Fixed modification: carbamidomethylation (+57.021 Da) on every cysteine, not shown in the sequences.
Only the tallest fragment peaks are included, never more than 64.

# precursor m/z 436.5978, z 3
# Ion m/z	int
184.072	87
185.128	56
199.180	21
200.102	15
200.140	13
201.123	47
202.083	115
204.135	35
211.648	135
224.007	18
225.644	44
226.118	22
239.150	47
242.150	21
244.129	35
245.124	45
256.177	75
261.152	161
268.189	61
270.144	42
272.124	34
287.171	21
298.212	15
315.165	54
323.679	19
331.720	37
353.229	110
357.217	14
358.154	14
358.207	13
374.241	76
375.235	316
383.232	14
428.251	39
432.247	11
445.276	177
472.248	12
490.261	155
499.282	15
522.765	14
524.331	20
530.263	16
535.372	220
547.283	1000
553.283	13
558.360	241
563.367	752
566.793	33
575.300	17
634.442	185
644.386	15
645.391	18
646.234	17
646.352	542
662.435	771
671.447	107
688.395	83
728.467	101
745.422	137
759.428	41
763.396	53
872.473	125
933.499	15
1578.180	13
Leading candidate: VRPPIVVGDISR
How sure: 0.99
Modified residues: none
Formula: C58H102N18O16
Mass error: -0.4 ppm
Explained intensity: 68%
Bonds covered: 8 of 11
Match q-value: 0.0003
Source protein: 5-methyltetrahydropteroyltriglutamate--homocysteine S-methyltransferase (BJF96_g7492, A0A2J8FR33)
Residues: 525-536
Organism: Verticillium dahliae
Neutral mass: 1306.772 Da
Residues the ladder does not order: V1-R2, I10-R12
Peaks accounted for: [(547.283, "y5"), (662.435, "b6"), (563.367, "b5"), (646.352, "y6"), (375.235, "y3"), (535.372, "a5"), (634.442, "a6"), (490.261, "y4"), (745.422, "y7"), (353.229, "b3"), (256.177, "b2"), (315.165, "y6-NH3^2"), (201.123, "int. IS"), (239.150, "b2-NH3"), (245.124, "y2-NH3"), (225.644, "b4^2"), (331.720, "b6^2"), (272.124, "int. VGD"), (323.679, "y6^2"), (358.207, "y3-NH3"), (472.248, "y4-H2O")]

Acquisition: In terms of species, the sample is from Verticillium dahliae JR2. Conditions of this sample: strain: JR2; material: mycelium; medium: simulated xylem medium; time: 2 days; extract: GFP pull-down eluate. enzyme=trypsin. The peptides were measured on Q Exactive HF. Processing: isotope clusters collapsed and converted to charge 1; other peaks left as measured.